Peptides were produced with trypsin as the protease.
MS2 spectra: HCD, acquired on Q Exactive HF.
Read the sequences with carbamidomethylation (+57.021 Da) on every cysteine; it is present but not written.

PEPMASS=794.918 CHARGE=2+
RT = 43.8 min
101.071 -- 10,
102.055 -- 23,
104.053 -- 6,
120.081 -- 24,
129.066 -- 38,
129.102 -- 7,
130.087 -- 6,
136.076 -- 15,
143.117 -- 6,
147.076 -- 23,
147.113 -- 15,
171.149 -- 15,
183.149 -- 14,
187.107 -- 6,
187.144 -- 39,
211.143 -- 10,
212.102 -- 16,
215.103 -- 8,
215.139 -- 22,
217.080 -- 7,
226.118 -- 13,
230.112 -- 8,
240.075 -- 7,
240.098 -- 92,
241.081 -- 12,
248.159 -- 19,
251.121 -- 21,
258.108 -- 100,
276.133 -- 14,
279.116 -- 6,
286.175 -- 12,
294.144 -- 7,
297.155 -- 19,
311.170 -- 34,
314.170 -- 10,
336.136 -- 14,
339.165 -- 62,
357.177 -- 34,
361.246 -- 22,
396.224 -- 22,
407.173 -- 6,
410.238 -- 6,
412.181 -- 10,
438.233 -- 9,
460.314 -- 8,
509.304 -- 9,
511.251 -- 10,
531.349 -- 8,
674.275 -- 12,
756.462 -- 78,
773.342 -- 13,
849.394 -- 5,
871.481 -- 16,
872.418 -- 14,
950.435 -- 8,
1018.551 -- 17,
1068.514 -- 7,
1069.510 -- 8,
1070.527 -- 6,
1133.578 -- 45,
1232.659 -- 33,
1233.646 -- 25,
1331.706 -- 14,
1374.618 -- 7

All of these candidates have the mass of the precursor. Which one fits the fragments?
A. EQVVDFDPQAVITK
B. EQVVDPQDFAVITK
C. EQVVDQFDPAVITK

It is A, EQVVDFDPQAVITK.

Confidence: 99%
Annotation: y(1) (147.113) | y(2) (248.159) | y(3) (361.246) | y(4) (460.314) | y(5) (531.349) | y(7) (756.462) | y(8) (871.481) | y(9) (1018.551) | y(10) (1133.578) | y(11) (1232.659) | y(12) (1331.706) | b(2) (258.108) | b(3) (357.177) | y(1)-18 (129.102) | y(1)-17 (130.087) | b(2)-18 (240.098) | b(2)-17 (241.081) | b(3)-18 (339.165) | b(4)-18 (438.233) | a(1) (102.055) | a(2) (230.112) | internal-VD-28 (187.107) | internal-IT-28 (187.144) | internal-VD (215.103) | internal-IT (215.139) | internal-PQ (226.118) | internal-PQA (297.155) | internal-VVD (314.170) | internal-PQAV (396.224) | internal-DPQA (412.181) | internal-PQAVI (509.304) | imm Q (101.071) | imm F (120.081)